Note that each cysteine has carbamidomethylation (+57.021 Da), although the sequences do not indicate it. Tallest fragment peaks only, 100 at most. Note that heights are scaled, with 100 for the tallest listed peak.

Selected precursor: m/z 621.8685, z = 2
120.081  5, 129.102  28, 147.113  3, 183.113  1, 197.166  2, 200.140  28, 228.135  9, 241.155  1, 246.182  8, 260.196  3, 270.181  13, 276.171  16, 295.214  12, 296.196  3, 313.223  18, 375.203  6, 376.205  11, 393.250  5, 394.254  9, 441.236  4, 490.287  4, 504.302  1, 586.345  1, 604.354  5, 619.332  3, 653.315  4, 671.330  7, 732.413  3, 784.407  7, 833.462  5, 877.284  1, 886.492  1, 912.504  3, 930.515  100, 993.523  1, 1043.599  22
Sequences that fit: {"AKLPTLETEIK": "firm, 99%"}
Modifications: none; Matched intensity: 72%; Bonds covered: 9 of 10; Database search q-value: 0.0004; Protein match: Defective in cullin neddylation protein (LOC113492966, A0A7E5VE53); Organism: Trichoplusia ni; Observed mass: 1241.722 Da
Assignments: 129.102 is y1-H2O | 147.113 is y1 | 183.113 is b2-NH3 | 200.140 is b2 | 260.196 is y2 | 295.214 is b3-H2O | 296.196 is b3-NH3 | 313.223 is b3 | 393.250 is b4-NH3 | 441.236 is internal PTLE | 490.287 is y4 | 586.345 is y10^2 | 619.332 is y5 | 671.330 is internal PTLETE | 732.413 is y6 | 833.462 is y7 | 912.504 is y8-H2O | 930.515 is y8 | 1043.599 is y9

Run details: Species in the dataset: Spodoptera frugiperda and Trichoplusia ni. Sample details: strain: High Five; material: cells; extract: tryptic peptides, high pH reversed-phase prefractionated; method: MaxQuant Andromeda peak list, HCD FTMS. The digest was prepared with trypsin. Where isotope peaks gave a fragment's charge, it was converted to its singly charged m/z.